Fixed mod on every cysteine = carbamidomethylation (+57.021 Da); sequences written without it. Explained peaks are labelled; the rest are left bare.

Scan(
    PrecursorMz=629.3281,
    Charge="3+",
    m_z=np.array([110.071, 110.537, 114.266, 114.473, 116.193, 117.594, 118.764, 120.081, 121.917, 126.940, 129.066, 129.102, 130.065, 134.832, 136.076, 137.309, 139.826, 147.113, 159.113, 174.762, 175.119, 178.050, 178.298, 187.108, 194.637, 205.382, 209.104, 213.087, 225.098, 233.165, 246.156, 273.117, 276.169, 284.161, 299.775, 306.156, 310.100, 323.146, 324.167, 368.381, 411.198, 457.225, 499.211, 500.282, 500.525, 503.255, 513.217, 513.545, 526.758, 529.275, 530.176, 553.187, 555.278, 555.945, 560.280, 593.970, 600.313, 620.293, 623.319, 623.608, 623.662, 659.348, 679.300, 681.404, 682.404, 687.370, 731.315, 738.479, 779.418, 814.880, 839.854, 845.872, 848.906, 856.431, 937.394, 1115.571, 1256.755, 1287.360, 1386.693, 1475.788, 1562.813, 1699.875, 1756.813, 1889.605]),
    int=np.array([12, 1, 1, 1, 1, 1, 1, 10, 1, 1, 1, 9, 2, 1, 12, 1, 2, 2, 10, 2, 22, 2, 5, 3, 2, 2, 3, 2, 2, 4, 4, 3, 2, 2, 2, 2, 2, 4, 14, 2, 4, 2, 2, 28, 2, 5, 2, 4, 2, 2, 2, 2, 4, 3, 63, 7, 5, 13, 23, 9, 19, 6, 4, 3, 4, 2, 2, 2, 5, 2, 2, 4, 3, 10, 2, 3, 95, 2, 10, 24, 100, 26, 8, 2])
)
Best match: unidentified
Measured neutral mass: 1884.962 Da

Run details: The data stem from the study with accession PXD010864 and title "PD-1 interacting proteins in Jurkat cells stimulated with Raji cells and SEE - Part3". The analysed material came from Homo sapiens. Sample conditions: strain: Jurkat T cells with Raji B cells; material: cell lysate; extract: Strep-Tactin affinity purification of PD-1 complexes. Proteolytic enzyme: trypsin. Instrument = Orbitrap Fusion Lumos. Fragment peaks have been charge-reduced to 1+ wherever their charge could be determined.